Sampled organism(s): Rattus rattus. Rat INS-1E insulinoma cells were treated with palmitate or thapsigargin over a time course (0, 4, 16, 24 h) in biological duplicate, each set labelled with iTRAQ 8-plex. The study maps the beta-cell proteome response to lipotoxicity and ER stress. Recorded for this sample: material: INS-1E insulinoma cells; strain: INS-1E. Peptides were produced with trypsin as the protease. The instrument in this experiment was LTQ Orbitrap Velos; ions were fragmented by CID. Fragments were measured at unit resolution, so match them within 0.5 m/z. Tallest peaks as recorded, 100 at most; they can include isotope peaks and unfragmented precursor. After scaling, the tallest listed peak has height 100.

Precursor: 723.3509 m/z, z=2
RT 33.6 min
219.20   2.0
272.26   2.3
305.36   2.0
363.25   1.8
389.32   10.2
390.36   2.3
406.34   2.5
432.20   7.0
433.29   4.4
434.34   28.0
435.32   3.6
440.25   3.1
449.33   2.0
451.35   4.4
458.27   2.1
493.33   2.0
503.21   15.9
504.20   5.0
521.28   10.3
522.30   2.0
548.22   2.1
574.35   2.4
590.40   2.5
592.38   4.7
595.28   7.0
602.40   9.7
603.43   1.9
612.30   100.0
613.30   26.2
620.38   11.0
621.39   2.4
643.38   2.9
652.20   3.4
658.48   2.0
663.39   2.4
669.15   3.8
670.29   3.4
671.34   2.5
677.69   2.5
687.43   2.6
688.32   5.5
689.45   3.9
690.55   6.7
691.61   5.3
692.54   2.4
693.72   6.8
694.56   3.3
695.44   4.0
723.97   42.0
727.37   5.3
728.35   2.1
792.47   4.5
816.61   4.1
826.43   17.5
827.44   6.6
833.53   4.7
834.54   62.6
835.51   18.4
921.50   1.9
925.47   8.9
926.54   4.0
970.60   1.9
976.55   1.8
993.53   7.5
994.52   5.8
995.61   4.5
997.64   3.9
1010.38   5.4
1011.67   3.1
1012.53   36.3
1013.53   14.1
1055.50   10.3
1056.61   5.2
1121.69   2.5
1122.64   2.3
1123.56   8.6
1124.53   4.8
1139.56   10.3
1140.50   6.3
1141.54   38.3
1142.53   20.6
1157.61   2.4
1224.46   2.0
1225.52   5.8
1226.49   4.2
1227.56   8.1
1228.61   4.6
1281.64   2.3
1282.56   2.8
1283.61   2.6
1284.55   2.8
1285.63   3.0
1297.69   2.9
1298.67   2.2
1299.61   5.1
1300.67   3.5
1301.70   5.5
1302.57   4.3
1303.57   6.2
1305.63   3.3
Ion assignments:
| m/z | ion |
|---|---|
| 612.30 | y4 |
| 834.54 | b5 |
| 1012.53 | y8 |
| 434.34 | b1 |
| 613.30 | y4+i |
| 835.51 | b5+i |
| 826.43 | y6 |
| 503.21 | b2-18 |
| 1013.53 | y8+i |
| 620.38 | b3 |
| 1139.56 | b7-18 |
| 521.28 | b2 |
| 602.40 | b3-18 |
| 925.47 | y7 |
| 595.28 | y4-17 |
| 432.20 | y3-17 |
| 827.44 | y6+i |
| 1140.50 | b7-18+i |
| 727.37 | y5 |
| 504.20 | b2-18+i |
| 592.38 | a3 |
| 926.54 | y7+i |
| 997.64 | b6 |
| 435.32 | b1+i |
| 406.34 | a1 |
| 621.39 | b3+i |
| 1157.61 | b7 |
| 272.26 | y2-17 |
| 728.35 | y5+i |
| 522.30 | b2+i |
| 449.33 | y3 |
| 493.33 | a2 |
Potential peptides:
* (itraq8)-ESVVDYC(cam)NR | 0.99
Mods: an iTRAQ 8-plex tag on the N-terminus and carbamidomethylation on C7; Calculated mass: 1444.6923 Da; Mass error: -3.5 ppm; Matched intensity: 55%; Bond coverage: 7 of 8; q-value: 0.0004